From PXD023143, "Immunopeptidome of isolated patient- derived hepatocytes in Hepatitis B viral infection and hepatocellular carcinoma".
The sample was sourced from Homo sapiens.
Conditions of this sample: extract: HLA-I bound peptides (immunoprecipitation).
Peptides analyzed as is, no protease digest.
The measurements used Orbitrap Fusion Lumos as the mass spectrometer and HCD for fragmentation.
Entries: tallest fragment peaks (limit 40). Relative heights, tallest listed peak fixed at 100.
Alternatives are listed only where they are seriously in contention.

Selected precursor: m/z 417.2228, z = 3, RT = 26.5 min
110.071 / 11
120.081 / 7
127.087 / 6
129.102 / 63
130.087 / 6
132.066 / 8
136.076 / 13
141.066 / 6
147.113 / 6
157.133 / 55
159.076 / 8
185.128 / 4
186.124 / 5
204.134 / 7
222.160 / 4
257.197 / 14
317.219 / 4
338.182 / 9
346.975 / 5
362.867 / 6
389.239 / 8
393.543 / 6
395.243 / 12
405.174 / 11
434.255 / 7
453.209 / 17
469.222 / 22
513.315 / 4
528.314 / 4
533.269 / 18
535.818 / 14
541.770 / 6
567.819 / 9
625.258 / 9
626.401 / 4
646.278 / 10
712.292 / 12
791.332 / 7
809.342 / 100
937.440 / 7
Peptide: AIKKPSGDDRY
Chance of being right: 99%
Backbone bonds with an ion: 8 of 10
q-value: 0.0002
Protein match: Interleukin-1 receptor-associated kinase 4 (IRAK4, Q9NWZ3)
Protein positions: 38-48
Order taken from the database: G7-D8, R10-Y11
Fragment ions: y2 at 338.182, y3 at 453.209, y5 at 625.258, y6 at 712.292, y7 at 809.342, y7^2 at 405.174, y8 at 937.440, y8^2 at 469.222, y9^2 at 533.269, y10^3 at 393.543, b2 at 185.128, y7-H2O at 791.332, a2 at 157.133, internal KK at 257.197, Y immonium at 136.076